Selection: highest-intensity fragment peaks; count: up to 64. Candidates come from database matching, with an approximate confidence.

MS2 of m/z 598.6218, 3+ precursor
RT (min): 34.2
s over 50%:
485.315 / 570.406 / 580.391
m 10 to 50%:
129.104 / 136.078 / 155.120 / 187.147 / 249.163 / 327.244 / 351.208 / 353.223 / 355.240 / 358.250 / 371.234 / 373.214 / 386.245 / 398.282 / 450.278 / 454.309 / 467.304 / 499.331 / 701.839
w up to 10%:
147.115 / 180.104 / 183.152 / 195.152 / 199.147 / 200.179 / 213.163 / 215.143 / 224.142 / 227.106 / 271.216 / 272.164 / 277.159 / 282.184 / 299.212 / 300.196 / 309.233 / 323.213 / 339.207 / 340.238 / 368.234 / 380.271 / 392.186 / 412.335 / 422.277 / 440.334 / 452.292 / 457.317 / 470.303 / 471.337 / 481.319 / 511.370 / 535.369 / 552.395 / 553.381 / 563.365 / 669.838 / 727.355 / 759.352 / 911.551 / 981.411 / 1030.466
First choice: YIDPDNKEM[Oxidation]LADPEK
How sure: probable
Other candidates: none close
PTMs: oxidation on M9
Calculated monoisotopic mass: 1792.8189 Da
Intensity explained: 22%
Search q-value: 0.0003
Protein match: Leucine--tRNA ligase (leuS, A0A2X0SDT2)
Neutral mass: 1792.844 Da
Order not fixed by the main ion series: Y1-I2, P4-D12, P13-E14
Identified fragments: 129.104 -> y1-H2O; 136.078 -> immonium Y; 147.115 -> y1; 249.163 -> a2; 277.159 -> b2; 373.214 -> y3; 392.186 -> b3; 669.838 -> y12-CH4SO^2; 701.839 -> y12^2; 727.355 -> y13-CH4SO^2; 759.352 -> y13^2

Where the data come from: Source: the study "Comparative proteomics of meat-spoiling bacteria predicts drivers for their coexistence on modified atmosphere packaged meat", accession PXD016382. Sample conditions: material: bacterial cells; medium: meat simulation medium; time: exponential growth phase. Digestion enzyme: trypsin. How were the spectra acquired? On Q Exactive HF-X, using HCD.